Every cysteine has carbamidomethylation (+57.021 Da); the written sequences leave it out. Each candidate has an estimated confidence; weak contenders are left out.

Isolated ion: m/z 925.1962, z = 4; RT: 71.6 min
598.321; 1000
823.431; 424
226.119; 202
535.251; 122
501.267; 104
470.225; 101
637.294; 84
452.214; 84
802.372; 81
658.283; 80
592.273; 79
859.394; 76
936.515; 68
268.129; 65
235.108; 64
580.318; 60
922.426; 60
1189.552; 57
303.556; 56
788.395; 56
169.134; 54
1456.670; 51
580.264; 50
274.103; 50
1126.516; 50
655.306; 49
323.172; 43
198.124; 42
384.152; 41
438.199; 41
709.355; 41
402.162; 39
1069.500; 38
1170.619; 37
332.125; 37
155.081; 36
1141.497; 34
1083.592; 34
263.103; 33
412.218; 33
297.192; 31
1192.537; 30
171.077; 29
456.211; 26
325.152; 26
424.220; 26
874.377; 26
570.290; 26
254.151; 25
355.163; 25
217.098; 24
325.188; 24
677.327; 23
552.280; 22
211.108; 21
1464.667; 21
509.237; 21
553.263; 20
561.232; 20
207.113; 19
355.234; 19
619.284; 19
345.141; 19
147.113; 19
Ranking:
  TGDAGPVGPP[+15.9949]GPP[+15.9949]GPP[+15.9949]GPP[+15.9949]GPPSGGFDFSFLPQPPQEK, 0.30
Annotation: y1 at 147.113; y4 at 501.267; y5 at 598.321; y7 at 823.431; y7++ at 412.218; y8 at 936.515; y9 at 1083.592; y10 at 1170.619; b3 at 274.103; b4 at 345.141; b5 at 402.162; b8 at 655.306; b11 at 922.426; b14 at 1189.552; b17 at 1456.670; y6-NH3 at 709.355; b5-H2O at 384.152; b8-H2O at 637.294; int(GP) at 155.081; int(P[+15.9949]G) at 171.077; int(PQ-CO) at 198.124; int(FS-CO) at 207.113; int(PP[+15.9949]) at 211.108; int(FS-H2O) at 217.098; int(PQ) at 226.119; int(FS) at 235.108; int(GPV) at 254.151; int(FD) at 263.103; int(GPP[+15.9949]) at 268.129; int(PQP) at 323.172; int(GPP[+15.9949]G) at 325.152; int(AGPV) at 325.188; int(PQE) at 355.163; int(P[+15.9949]GPP[+15.9949]G) at 438.199; int(PPQE) at 452.214; int(P[+15.9949]GPPSG) at 509.237; int(PP[+15.9949]GPP[+15.9949]G) at 535.251; int(PSGGFD) at 561.232; int(PQPPQE) at 677.327

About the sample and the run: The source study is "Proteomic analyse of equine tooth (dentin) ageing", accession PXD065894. Sample source (organism): Equus caballus. Proteins were subjected to digestion with trypsin. Spectra were acquired on Q Exactive HF.